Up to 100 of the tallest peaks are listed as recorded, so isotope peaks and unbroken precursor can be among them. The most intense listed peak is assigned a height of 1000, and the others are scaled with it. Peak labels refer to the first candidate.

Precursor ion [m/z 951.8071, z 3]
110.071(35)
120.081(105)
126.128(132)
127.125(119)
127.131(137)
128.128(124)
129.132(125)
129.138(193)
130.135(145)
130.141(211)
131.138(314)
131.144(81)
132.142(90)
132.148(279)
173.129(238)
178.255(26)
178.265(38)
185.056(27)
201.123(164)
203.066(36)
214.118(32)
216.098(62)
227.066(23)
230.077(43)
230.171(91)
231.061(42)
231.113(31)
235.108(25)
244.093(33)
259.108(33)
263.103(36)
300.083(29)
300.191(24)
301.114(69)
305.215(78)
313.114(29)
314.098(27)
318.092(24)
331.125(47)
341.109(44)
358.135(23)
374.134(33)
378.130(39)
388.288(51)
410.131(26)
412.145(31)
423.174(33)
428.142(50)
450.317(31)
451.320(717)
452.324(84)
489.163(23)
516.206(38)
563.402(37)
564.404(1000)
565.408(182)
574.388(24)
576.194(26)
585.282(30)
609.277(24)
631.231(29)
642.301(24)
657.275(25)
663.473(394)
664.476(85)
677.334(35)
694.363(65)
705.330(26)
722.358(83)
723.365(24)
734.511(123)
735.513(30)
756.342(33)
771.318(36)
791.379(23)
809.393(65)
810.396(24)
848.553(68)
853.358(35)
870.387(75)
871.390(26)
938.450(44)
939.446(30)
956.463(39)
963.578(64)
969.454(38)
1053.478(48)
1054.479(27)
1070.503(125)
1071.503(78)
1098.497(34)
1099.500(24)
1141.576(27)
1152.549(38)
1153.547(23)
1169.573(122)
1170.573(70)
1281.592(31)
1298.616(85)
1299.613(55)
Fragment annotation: 110.071 [imm(H)]; 120.081 [imm(F)]; 126.128 [reporter ion]; 127.125 [reporter ion]; 127.131 [reporter ion]; 128.128 [reporter ion]; 129.132 [reporter ion]; 129.138 [reporter ion]; 130.135 [reporter ion]; 130.141 [reporter ion]; 131.138 [reporter ion]; 131.144 [reporter ion]; 132.142 [reporter ion]; 132.148 [reporter ion]; 173.129 [a2]; 185.056 [internal DS-H2O]; 201.123 [b2]; 203.066 [internal DS]; 214.118 [internal VN]; 216.098 [internal SQ]; 230.077 [internal DN]; 231.061 [internal DD]; 235.108 [internal SF]; 244.093 [internal QD]; 263.103 [internal FD]; 300.083 [internal DDS-H2O]; 300.191 [b3]; 301.114 [internal DNA]; 305.215 [cleaved tag]; 313.114 [internal DSQ-H2O]; 318.092 [internal DDS]; 331.125 [internal DSQ]; 358.135 [internal QDN]; 378.130 [internal FDD]; 423.174 [internal NNGH]; 451.320 [y1]; 452.324 [y1 iso1]; 564.404 [y2]; 565.408 [y2 iso1]; 663.473 [y3]; 664.476 [y3 iso1]; 694.363 [a7]; 705.330 [b7-NH3]; 722.358 [b7]; 723.365 [b7 iso1]; 734.511 [y4]; 735.513 [y4 iso1]; 791.379 [b8-H2O]; 809.393 [b8]; 810.396 [b8 iso1]; 848.553 [y5]; 938.450 [b9-H2O]; 939.446 [b9-H2O iso1]; 956.463 [b9]; 963.578 [y6]; 1053.478 [b10-NH3]; 1054.479 [b10-NH3 iso1]; 1070.503 [b10]; 1071.503 [b10 iso1]; 1141.576 [a11]; 1152.549 [b11-NH3]; 1153.547 [b11-NH3 iso1]; 1169.573 [b11]; 1170.573 [b11 iso1]; 1281.592 [b12-NH3]; 1298.616 [b12]; 1299.613 [b12 iso1]
Candidates, best first:
- SIVNNGHSFNVEFDDSQDNAVLK(tmtpro)	secure
Modifications: a TMTpro tag on K23 | Calculated mass: 2852.3902 Da | Error: +3.3 ppm | Intensity explained: 86% | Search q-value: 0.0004

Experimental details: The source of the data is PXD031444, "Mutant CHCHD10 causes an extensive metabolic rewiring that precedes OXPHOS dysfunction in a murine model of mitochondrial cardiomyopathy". The sample was obtained from Mus musculus. Recorded for this sample: material: heart. Proteins were proteolysed with trypsin. Acquisition: HCD on Orbitrap Fusion Lumos.